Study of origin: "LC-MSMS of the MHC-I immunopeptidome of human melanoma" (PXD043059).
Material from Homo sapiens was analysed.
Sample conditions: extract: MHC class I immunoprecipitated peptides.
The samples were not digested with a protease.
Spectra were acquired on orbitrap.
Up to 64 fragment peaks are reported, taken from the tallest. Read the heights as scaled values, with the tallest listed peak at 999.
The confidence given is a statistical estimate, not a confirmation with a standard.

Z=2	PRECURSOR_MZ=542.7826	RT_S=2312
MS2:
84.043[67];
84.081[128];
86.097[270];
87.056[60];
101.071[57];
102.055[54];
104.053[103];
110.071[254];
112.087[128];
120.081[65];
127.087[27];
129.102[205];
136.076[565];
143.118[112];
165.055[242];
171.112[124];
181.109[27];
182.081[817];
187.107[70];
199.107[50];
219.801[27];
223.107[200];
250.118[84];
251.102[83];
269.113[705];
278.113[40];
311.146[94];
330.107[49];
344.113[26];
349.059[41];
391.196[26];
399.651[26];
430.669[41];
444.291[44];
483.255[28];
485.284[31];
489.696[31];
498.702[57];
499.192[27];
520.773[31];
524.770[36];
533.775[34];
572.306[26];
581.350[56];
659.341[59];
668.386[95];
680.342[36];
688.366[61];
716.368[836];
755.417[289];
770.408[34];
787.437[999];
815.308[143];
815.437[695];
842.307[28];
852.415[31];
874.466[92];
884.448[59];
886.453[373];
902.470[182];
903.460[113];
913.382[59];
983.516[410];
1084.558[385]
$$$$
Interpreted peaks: [(983.516, "y9"), (1084.558, "parent"), (886.453, "y8"), (755.417, "y7"), (86.097, "Imm-L/I"), (110.071, "Imm-H"), (112.087, "Imm-R-NH3"), (171.112, "a2"), (104.053, "Imm-M"), (668.386, "y6"), (581.350, "y5"), (199.107, "b2"), (444.291, "y4"), (533.775, "parent-H2O(2+)"), (483.255, "y9-H2O(2+)")]
Possible peptides:
#1 TPMSSHGRVL, confident, 99%
Theoretical neutral mass: 1083.5495 Da
Intensity explained: 26%
Backbone bonds with an ion: 6 of 9
Taxon: Homo sapiens
Measured neutral mass: 1083.551 Da
Residues whose order the peaks leave open: G7-L10